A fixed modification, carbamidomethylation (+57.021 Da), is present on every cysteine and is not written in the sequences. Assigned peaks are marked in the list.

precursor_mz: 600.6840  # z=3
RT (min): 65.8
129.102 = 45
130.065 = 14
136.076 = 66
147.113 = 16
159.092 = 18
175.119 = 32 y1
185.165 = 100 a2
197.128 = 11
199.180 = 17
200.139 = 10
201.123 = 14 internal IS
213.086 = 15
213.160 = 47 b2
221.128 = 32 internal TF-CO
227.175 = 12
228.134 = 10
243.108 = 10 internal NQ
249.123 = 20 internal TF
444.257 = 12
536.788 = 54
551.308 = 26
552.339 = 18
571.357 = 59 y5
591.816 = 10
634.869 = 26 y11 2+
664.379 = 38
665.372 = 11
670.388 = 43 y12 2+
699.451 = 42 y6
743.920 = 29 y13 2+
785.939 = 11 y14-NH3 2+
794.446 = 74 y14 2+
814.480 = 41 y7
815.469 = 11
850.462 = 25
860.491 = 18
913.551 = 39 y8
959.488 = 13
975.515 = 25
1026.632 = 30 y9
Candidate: VLTFANQLVDKPISVR [0.99]
Modified residues: none | Elemental formula: C82H138N22O23 | Calculated monoisotopic mass: 1799.0305 Da | Error: -0.2 ppm | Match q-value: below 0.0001 | Protein: Uncharacterized protein (107980454, A0A7M7QVB9) | Species: Nasonia vitripennis | Order taken from the database: V1-L2, N6-Q7, P12-V15

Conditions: Derived from Nasonia vitripennis. Proteins were subjected to digestion with trypsin. For these measurements the instrument was Q Exactive HF.